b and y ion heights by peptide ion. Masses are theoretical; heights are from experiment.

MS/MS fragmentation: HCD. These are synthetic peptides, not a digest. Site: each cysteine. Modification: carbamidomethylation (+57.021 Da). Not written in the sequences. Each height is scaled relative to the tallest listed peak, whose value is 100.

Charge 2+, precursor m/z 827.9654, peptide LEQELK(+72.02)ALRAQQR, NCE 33
175.119 -- 86.18 "y1"
243.134 -- 81.15 "b2"
371.193 -- 100.00 "b3"
499.282 -- 29.71 "b8++"
500.235 -- 20.47 "b4"
613.319 -- 32.06 "b5"
813.435 -- 63.48 "b6"
884.472 -- 36.55 "b7"
997.556 -- 40.01 "b8"

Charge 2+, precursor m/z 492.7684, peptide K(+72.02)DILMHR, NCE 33
175.119 -- 93.75 "y1"
278.655 -- 1.37 "y4++"
312.178 -- 38.92 "y2"
316.150 -- 72.56 "b2"
335.197 -- 2.91 "y5++"
337.183 -- 2.71 "b5++"
392.710 -- 2.35 "y6++"
429.234 -- 46.19 "b3"
443.218 -- 63.33 "y3"
542.318 -- 3.89 "b4"
556.302 -- 78.47 "y4"
669.386 -- 87.11 "y5"
673.359 -- 1.51 "b5"
784.413 -- 100.00 "y6"

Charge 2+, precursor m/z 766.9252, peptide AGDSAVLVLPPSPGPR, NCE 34
129.066 -- 0.87 "b2"
175.119 -- 39.50 "y1"
244.093 -- 5.63 "b3"
331.125 -- 5.30 "b4"
402.162 -- 12.49 "b5"
426.246 -- 3.82 "y4"
501.230 -- 11.29 "b6"
513.278 -- 5.60 "y5"
610.331 -- 4.25 "y6"
614.314 -- 11.33 "b7"
707.383 -- 100.00 "y7"
713.383 -- 4.79 "b8"
820.468 -- 38.28 "y8"
919.536 -- 28.22 "y9"
1032.620 -- 38.21 "y10"
1131.688 -- 14.95 "y11"
1202.726 -- 2.00 "y12"

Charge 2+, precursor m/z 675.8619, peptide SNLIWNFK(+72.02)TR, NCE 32
202.082 -- 83.89 "b2"
276.167 -- 5.58 "y2"
315.166 -- 69.24 "b3"
428.250 -- 8.19 "b4"
462.240 -- 2.53 "y6++"
476.283 -- 11.46 "y3"
623.351 -- 7.33 "y4"
728.373 -- 1.00 "b6"
737.394 -- 25.83 "y5"
875.441 -- 33.52 "b7"
923.473 -- 100.00 "y6"
1036.557 -- 19.07 "y7"
1149.641 -- 5.26 "y8"

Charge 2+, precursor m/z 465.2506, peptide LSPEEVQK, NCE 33
147.113 -- 15.16 "y1"
201.123 -- 25.39 "b2"
275.171 -- 11.53 "y2"
298.176 -- 0.97 "b3"
365.193 -- 100.00 "y6++"
374.240 -- 10.75 "y3"
408.709 -- 3.91 "y7++"
427.219 -- 7.92 "b4"
503.282 -- 20.64 "y4"
556.261 -- 0.79 "b5"
632.325 -- 33.54 "y5"
729.378 -- 61.13 "y6"
816.410 -- 10.99 "y7"

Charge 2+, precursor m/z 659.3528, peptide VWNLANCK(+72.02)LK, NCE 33
147.113 -- 33.50 "y1"
260.197 -- 22.22 "y2"
286.155 -- 100.00 "b2"
400.198 -- 57.86 "b3"
460.313 -- 24.10 "y3"
513.282 -- 6.30 "b4"

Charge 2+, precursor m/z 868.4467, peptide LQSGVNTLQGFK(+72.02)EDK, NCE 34
147.113 -- 35.25 "y1"
242.150 -- 100.00 "b2"
262.140 -- 26.64 "y2"
329.182 -- 20.02 "b3"
386.203 -- 14.64 "b4"
391.182 -- 20.18 "y3"
591.298 -- 42.24 "y4"
738.367 -- 21.79 "y5"
795.388 -- 95.80 "y6"
795.394 -- 95.80 "b14++"
923.447 -- 51.66 "y7"
1036.531 -- 27.76 "y8"
1137.579 -- 27.86 "y9"
1251.622 -- 60.94 "y10"
1407.711 -- 16.88 "y12"
1494.743 -- 49.05 "y13"

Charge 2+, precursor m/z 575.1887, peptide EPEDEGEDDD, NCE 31
134.045 -- 100.00 "y1"
227.103 -- 15.91 "b2"
249.072 -- 46.12 "y2"
364.099 -- 10.04 "y3"
471.172 -- 26.27 "b4"
550.163 -- 0.92 "y5"
600.215 -- 8.56 "b5"
657.236 -- 14.43 "b6"
786.279 -- 24.57 "b7"
794.232 -- 1.35 "y7"
901.306 -- 7.39 "b8"
1016.333 -- 8.65 "b9"

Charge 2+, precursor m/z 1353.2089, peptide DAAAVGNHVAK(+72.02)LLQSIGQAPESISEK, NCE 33
147.113 -- 13.31 "y1"
187.071 -- 4.91 "b2"
258.108 -- 22.23 "b3"
276.155 -- 5.15 "y2"
329.146 -- 26.39 "b4"
363.187 -- 45.17 "y3"
428.214 -- 6.93 "b5"
476.271 -- 11.08 "y4"
563.304 -- 24.45 "y5"
692.346 -- 13.39 "y6"
736.337 -- 51.95 "b8"
789.399 -- 100.00 "y7"
835.406 -- 39.11 "b9"
860.436 -- 42.24 "y8"
906.443 -- 36.18 "b10"
1045.516 -- 26.90 "y10"
1106.559 -- 45.87 "b11"
1158.600 -- 7.89 "y11"
1219.643 -- 30.71 "b12"
1245.632 -- 16.44 "y12"
1332.727 -- 23.40 "b13"
1460.786 -- 12.00 "b14"
1486.775 -- 13.11 "y14"
1547.818 -- 7.03 "b15"
1599.859 -- 6.04 "y15"
1799.975 -- 7.74 "y16"
1871.012 -- 9.85 "y17"

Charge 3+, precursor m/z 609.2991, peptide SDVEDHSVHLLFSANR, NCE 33
175.119 -- 15.62 "y1"
203.066 -- 27.47 "b2"
289.162 -- 2.59 "y2"
297.653 -- 1.28 "y5++"
302.135 -- 8.37 "b3"
360.199 -- 8.50 "y3"
431.177 -- 1.78 "b4"
447.231 -- 37.18 "y4"
479.267 -- 9.86 "y8++"
503.715 -- 52.54 "b9++"
546.204 -- 1.53 "b5"
560.257 -- 17.18 "b10++"
572.317 -- 5.18 "y10++"
594.299 -- 100.00 "y5"
616.799 -- 2.96 "b11++"
640.847 -- 18.49 "y11++"
683.263 -- 6.21 "b6"
698.360 -- 14.93 "y12++"
707.383 -- 95.61 "y6"
762.881 -- 22.38 "y13++"
770.295 -- 8.28 "b7"
812.416 -- 15.67 "y14++"
820.468 -- 45.17 "y7"
869.364 -- 19.51 "b8"
869.929 -- 3.77 "y15++"
957.526 -- 36.74 "y8"
1006.422 -- 19.47 "b9"
1056.595 -- 13.72 "y9"
1119.506 -- 2.29 "b10"
1143.627 -- 15.49 "y10"
1280.686 -- 0.99 "y11"